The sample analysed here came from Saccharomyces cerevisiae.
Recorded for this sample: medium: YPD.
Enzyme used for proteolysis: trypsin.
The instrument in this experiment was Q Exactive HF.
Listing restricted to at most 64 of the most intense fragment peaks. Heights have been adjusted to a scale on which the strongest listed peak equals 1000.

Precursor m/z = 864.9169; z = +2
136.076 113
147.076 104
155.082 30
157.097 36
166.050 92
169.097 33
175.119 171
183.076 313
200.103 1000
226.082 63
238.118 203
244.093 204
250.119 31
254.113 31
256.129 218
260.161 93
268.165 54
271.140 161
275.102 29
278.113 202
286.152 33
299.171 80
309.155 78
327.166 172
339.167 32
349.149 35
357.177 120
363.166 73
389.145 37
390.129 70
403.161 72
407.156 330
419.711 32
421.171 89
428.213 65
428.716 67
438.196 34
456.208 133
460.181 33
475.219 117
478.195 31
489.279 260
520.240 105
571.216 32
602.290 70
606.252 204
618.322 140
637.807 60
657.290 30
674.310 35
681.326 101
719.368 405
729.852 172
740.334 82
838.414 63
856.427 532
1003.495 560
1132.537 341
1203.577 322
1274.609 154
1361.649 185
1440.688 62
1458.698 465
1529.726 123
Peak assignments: 175.119 -> y1 | 489.279 -> y4 | 618.322 -> y5 | 719.368 -> y6 | 856.427 -> y7 | 1003.495 -> y8 | 1132.537 -> y9 | 1203.577 -> y10 | 602.290 -> y10++ | 1274.609 -> y11 | 637.807 -> y11++ | 1361.649 -> y12 | 681.326 -> y12++ | 1458.698 -> y13 | 729.852 -> y13++ | 1529.726 -> y14 | 200.103 -> b2 | 271.140 -> b3 | 286.152 -> y2-NH3 | 838.414 -> y7-H2O | 1440.688 -> y13-H2O | 183.076 -> b2-NH3 | 254.113 -> b3-NH3 | 438.196 -> b5-NH3 | 169.097 -> internal AP | 238.118 -> internal APS-H2O | 256.129 -> internal APS | 327.166 -> internal APSA | 456.208 -> internal PSAAE
Proposed sequence: AQAPSAAEFHTESVQR
ID confidence: high, 99%
PTMs: none
Theoretical neutral mass: 1727.8227 Da
Error: -2.0 ppm
Stretches of unproven order: A1-Q2, S13-Q15